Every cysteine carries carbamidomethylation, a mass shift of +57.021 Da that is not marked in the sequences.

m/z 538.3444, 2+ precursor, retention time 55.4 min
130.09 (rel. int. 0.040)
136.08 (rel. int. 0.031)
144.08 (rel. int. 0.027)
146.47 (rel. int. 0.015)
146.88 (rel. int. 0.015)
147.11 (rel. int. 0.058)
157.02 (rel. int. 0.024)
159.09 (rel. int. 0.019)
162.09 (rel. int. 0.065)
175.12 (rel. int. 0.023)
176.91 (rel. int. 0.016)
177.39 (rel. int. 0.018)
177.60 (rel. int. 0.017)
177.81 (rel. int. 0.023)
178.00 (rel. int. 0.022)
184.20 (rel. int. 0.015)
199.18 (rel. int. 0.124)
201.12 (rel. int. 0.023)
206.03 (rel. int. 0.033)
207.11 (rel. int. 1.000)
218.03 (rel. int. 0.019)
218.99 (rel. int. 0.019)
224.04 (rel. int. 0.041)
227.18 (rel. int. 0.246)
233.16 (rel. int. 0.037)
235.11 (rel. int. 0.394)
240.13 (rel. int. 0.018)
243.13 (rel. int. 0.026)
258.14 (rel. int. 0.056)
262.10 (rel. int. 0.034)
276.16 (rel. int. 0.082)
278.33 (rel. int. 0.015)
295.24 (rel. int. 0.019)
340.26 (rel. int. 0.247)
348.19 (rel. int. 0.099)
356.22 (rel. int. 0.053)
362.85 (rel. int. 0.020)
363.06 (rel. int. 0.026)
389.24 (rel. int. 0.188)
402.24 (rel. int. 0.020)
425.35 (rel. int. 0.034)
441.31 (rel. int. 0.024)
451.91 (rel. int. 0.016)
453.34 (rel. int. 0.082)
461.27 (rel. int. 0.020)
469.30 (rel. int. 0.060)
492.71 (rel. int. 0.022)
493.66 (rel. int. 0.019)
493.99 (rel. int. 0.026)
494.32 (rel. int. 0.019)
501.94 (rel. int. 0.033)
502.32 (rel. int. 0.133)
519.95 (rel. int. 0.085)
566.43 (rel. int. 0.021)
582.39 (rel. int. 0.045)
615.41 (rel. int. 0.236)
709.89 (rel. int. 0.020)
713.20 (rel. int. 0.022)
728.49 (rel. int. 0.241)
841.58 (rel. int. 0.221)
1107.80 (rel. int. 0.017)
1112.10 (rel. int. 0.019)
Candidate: VTFLIIVALS (prob. 99%)
Mods: none; Chemical formula: C53H90N10O13; Precursor error: +5.0 ppm; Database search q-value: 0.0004; Source protein: Tyrosine-protein phosphatase non-receptor type substrate 1 (Sirpb1c, E9PZC9); Species: Mus musculus; Neutral mass: 1074.674 Da; Residues whose order the peaks leave open: V1-T2, V7-S10
Peak labels: 201.12 (b2+), 340.26 (int LII), 348.19 (b3+), 389.24 (y4+), 461.27 (b4+), 502.32 (y5+), 615.41 (y6+), 728.49 (y7+)

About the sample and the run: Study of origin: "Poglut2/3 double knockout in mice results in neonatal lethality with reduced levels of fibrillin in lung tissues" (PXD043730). This one is from Mus musculus. Digested with trypsin. MS/MS on Q Exactive, fragmentation by HCD.